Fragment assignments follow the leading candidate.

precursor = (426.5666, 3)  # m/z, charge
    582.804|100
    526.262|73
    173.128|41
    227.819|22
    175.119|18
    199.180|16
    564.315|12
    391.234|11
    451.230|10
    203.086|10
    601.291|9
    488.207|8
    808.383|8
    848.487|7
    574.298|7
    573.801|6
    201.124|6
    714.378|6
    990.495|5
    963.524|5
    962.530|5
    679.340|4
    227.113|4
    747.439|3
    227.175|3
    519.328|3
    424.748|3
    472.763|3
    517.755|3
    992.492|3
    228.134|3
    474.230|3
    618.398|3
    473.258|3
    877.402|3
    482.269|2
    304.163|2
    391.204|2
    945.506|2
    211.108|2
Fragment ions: 175.119: y1, 199.180: a2, 227.175: b2, 304.163: y2, 451.230: y3, 474.230: y7-NH3²⁺, 488.207: int SRED, 526.262: y8²⁺, 564.315: y4, 573.801: y9-H2O²⁺, 574.298: y9-H2O²⁺ 13C, 582.804: y9²⁺, 679.340: y5, 714.378: b6, 808.383: y6
Potential peptides: {"ILSREDIFER": "99%"}
Modified residues: none
Mass error: +0.3 ppm
Matched intensity: 63%
Cleavages seen: 8 of 9
Order taken from the database: S3-R4
Probable co-eluting peptide: SLINTEVKPFK (3+), giving 201.124: b2, 391.234: y3, 519.328: y4, 618.398: y5, 747.439: y6, 848.487: y7, 962.530: y8

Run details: Proteolytic enzyme: trypsin. Measurements were performed with Orbitrap Exploris 240 as the instrument.